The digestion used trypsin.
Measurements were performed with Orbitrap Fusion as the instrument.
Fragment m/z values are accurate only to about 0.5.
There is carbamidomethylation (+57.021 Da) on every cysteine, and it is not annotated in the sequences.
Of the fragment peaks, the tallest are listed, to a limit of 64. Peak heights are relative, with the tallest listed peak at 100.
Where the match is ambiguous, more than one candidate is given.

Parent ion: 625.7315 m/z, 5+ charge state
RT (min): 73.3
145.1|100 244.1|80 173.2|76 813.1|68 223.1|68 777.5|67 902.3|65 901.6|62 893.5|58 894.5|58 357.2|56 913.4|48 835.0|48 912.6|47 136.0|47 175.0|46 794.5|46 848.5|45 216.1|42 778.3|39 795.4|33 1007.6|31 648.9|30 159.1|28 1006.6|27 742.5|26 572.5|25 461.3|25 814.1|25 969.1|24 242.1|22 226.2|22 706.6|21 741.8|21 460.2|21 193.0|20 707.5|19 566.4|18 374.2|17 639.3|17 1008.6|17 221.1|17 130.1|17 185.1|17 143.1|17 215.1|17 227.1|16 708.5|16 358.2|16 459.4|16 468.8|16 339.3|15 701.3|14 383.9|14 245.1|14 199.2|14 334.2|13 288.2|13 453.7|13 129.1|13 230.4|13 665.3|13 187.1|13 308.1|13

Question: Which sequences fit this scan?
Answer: TASYTVARPLQLGAAAAADRPDVQELFHR
Certainty: 99%

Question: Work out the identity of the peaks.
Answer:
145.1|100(a2) 244.1|80(?) 173.2|76(b2) 813.1|68(y14^2) 223.1|68(?) 777.5|67(y13^2 or b16-18^2) 902.3|65(?) 901.6|62(y25^3) 893.5|58(?) 894.5|58(?) 357.2|56(?) 913.4|48(?) 835.0|48(y23^3) 912.6|47(y17^2) 136.0|47(imm. Y) 175.0|46(y1) 794.5|46(?) 848.5|45(y15^2) 216.1|42(?) 778.3|39(?) 795.4|33(?) 1007.6|31(?) 648.9|30(y10^2) 159.1|28(?) 1006.6|27(?) 742.5|26(?) 572.5|25(y4) 461.3|25(?) 814.1|25(?) 969.1|24(y18^2) 242.1|22(b3-18) 226.2|22(?) 706.6|21(b14-18^2 or y11^2) 741.8|21(?) 460.2|21(?) 193.0|20(?) 707.5|19(?) 566.4|18(?) 374.2|17(?) 639.3|17(?) 1008.6|17(?) 221.1|17(?) 130.1|17(?) 185.1|17(?) 143.1|17(?) 215.1|17(?) 227.1|16(?) 708.5|16(?) 358.2|16(?) 459.4|16(y3) 468.8|16(?) 339.3|15(?) 701.3|14(y5) 383.9|14(?) 245.1|14(?) 199.2|14(?) 334.2|13(?) 288.2|13(?) 453.7|13(?) 129.1|13(?) 230.4|13(y3^2) 665.3|13(?) 187.1|13(?) 308.1|13(?)